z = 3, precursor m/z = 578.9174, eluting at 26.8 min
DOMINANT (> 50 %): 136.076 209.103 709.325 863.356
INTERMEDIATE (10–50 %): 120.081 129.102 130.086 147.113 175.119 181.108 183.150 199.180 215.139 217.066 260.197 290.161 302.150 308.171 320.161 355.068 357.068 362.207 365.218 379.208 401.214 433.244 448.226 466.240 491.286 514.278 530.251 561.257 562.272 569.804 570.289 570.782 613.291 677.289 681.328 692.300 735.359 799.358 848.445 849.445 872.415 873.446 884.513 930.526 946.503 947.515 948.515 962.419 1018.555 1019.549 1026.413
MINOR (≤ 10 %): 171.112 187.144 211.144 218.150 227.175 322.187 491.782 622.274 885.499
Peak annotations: y1+ +R = 175.119 | y3+ +PE = 401.214 | y4+ +E = 530.251 | y5+ +M(+15.99) = 677.289 | y7+ +GE = 863.356 | y8+ +Y = 1026.413 | b2+ +HA = 209.103 | b3+ +I = 322.187 | b4+ +G = 379.208 | b5+ +S = 466.240 | b7+ +NE = 709.325 | y5-CH4SO+ = 613.291 | y7-CH4SO+ = 799.358 | y8-CH4SO+ = 962.419 | b5-H2O+ = 448.226 | b6-H2O+ = 562.272 | b7-NH3+ = 692.300 | a2+ = 181.108 | a7+ = 681.328 | internal-IG = 171.112 | immonium Y = 136.076
Putative peptide: HAIGSNEYGEM(+15.99)EPER, probability 99%
Modified residues: oxidation on M11
Formula: C71H107N21O28S
Monoisotopic mass: 1733.7315 Da
Precursor mass error: -0.7 ppm
Share of listed intensity explained: 45%
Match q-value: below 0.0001
Protein: [Pyruvate dehydrogenase [acetyl-transferring]]-phosphatase 2, mitochondrial (Pdp2, Q504M2)
Residues: 480-494
Taxon: Mus musculus
Precursor neutral mass: 1733.730 Da
Order not shown by the fragments: H1-A2, N6-E7, G9-E10, P13-E14

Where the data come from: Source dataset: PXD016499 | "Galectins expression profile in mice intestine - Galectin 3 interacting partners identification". Sample: Mus musculus. The digest was prepared with trypsin. The method of fragmentation was HCD.